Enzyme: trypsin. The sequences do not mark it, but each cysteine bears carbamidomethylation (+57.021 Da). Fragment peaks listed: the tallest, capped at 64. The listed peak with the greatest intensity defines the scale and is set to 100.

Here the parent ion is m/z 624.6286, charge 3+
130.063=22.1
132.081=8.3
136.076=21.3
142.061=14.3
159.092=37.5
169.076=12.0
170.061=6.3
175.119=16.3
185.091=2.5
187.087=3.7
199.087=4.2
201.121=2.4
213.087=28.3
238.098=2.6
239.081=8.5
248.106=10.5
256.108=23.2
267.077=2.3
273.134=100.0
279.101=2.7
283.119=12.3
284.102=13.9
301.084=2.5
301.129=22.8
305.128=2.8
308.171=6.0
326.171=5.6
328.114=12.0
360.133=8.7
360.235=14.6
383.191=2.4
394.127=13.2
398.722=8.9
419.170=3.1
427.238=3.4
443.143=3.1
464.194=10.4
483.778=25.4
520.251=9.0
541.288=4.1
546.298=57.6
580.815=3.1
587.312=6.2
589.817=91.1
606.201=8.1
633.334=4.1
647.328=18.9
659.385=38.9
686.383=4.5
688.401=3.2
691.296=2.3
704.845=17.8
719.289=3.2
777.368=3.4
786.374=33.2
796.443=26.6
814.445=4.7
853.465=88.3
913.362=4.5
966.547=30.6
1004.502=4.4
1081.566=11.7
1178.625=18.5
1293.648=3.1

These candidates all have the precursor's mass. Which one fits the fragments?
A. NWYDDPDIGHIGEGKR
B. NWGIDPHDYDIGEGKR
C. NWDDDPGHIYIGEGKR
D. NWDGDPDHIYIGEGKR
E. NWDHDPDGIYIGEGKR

Result: A, NWYDDPDIGHIGEGKR. Matched ions (b and y): 20 for A, 6 for B, 6 for C, 6 for D and 6 for E.

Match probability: 99%
Assignments: 136.076 = Y immonium, 159.092 = W immonium, 175.119 = y1, 185.091 = int(DP-CO), 213.087 = int(DP), 273.134 = a2, 283.119 = b2-H2O, 284.102 = b2-NH3, 301.129 = b2, 308.171 = int(IGH), 326.171 = int(PDI), 328.114 = int(DDP), 360.235 = y3, 383.191 = int(PDIG), 394.127 = int(YDD), 398.722 = y7²⁺, 427.238 = y8²⁺, 443.143 = int(DDPD), 464.194 = b3, 483.778 = y9²⁺, 520.251 = int(PDIGH), 541.288 = y10²⁺, 546.298 = y5, 580.815 = y11-H2O²⁺, 589.817 = y11²⁺, 633.334 = int(PDIGHI), 647.328 = y12²⁺, 659.385 = y6, 704.845 = y13²⁺, 777.368 = y14-H2O²⁺, 786.374 = y14²⁺, 796.443 = y7, 853.465 = y8, 966.547 = y9, 1081.566 = y10, 1178.625 = y11, 1293.648 = y12